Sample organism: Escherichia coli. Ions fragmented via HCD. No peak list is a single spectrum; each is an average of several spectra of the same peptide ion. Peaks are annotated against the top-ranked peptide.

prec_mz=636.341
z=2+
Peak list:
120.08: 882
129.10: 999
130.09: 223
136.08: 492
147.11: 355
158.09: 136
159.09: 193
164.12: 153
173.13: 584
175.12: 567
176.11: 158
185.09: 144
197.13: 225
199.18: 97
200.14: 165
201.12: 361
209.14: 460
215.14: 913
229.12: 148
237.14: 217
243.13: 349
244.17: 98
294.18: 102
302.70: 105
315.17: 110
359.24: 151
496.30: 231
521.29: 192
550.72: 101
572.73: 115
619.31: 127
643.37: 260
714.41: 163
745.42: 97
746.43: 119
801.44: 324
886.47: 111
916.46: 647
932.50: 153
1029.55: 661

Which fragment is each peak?
175.12	y1 +R
359.24	y3 +AL
496.30	y4 +H
643.37	y5 +F
714.41	y6 +A
801.44	y7 +S
916.46	y8 +D
1029.55	y9 +I
243.13	b2 +EL
158.09	y1-NH3
215.14	a2
201.12	int ID-CO
229.12	int ID
120.08	imm. F

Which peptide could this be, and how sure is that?
1) ELIDSAFHALR 0.99

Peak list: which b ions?
b2.

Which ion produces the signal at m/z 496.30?
m/z 496.30 is identified as y4, representing the last 4 residues (HALR), charge 1+.